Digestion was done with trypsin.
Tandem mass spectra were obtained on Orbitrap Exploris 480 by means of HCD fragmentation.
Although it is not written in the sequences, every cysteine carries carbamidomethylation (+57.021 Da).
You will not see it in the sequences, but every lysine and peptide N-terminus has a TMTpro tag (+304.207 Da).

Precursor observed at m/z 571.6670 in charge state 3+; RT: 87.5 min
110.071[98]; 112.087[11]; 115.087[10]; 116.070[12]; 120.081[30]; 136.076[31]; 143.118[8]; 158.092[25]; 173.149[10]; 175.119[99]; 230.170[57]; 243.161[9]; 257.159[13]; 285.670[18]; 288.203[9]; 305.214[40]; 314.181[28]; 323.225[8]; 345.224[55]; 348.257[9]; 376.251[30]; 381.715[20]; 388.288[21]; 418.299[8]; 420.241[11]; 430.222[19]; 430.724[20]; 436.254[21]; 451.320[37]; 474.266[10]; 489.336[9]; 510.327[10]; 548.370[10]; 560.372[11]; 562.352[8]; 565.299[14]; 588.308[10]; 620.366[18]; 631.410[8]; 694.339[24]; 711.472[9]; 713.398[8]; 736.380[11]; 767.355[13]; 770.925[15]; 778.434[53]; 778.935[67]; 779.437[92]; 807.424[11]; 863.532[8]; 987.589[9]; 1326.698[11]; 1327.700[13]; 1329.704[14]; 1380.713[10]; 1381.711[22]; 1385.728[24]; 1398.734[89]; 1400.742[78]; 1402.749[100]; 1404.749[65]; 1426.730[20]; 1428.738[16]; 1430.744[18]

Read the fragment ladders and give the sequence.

The precursor at m/z 571.6670, charge 3+, has a neutral mass of 1711.979 Da.

Reading from the C-terminal end, the y series starts at water plus a proton (19.018):
y1 175.119: +156.101 = R
y2 288.203: +113.084 = L/I
y3 345.224: +57.021 = G
y4 474.266: +129.042 = E
MH+ exceeds the last y ion by 1238.72, corresponding to an unresolved gap

b series read N-terminus first; origin at a proton (1.007):
b1 436.254: +435.247 = M with the terminal +304.21
b2 565.299: +129.045 = E
b3 694.339: +129.040 = E
b4 807.424: +113.085 = L/I

b 807.424 plus y 474.266 differs from the neutral mass plus two protons by 432.30 = K(+304.21)

It matches MEELKEGLR, which is 1711.979 Da by calculation. Caveat: nothing in these steps tells L from I.

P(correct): 99%
Fragment assignments:
mz,ion
175.119,y1
345.224,y3
305.214,cleaved tag
158.092,y1-NH3
694.339,b3
436.254,b1
620.366,b5 2+
565.299,b2
112.087,imm. R-NH3
807.424,b4
510.327,y6 2+
474.266,y4
288.203,y2
713.398,b7 2+